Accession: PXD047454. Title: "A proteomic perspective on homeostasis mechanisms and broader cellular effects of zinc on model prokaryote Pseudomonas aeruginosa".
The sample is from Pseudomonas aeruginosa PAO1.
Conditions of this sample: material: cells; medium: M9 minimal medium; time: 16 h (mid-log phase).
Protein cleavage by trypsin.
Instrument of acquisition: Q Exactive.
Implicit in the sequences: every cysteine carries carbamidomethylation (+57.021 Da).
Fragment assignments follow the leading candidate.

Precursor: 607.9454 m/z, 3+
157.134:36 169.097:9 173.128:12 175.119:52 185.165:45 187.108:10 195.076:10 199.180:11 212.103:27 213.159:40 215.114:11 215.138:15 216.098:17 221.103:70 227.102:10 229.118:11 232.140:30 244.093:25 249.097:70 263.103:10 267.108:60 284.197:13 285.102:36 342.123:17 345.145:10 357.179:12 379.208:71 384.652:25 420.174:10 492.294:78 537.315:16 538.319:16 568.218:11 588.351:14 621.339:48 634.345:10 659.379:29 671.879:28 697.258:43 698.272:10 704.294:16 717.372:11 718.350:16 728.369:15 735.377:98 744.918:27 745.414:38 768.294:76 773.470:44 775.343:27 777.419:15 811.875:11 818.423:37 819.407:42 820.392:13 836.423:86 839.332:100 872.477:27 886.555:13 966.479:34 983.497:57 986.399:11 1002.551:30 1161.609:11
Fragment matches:
y1	175.119
y2-NH3	215.114
internal TN	216.098
b2-CH4SO	221.103
internal PE	227.102
y2	232.140
internal NE	244.093
b2	285.102
b3	342.123
internal NEL	357.179
y3	379.208
b7++	384.652
b8++	420.174
y4	492.294
b5	568.218
y5	621.339
b6	697.258
b7-CH4SO	704.294
y6-H2O	717.372
y6-NH3	718.350
y6	735.377
b7	768.294
y7-H2O	818.423
y7-NH3	819.407
y7	836.423
b8	839.332
y8-NH3	966.479
y8	983.497
b9	986.399
Call: M[Oxidation]HGPEEAAFTNELFGR
Reliability: 99%
Mods: oxidation on M1
Calculated monoisotopic mass: 1820.8152 Da
Intensity explained: 59%
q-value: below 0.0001
Protein match: Malate synthase G (glcB, Q9I636)
Residues: 398-413
Species: Pseudomonas aeruginosa
Precursor neutral mass: 1820.814 Da
Order not fixed by the main ion series: M1-H2, P4-E5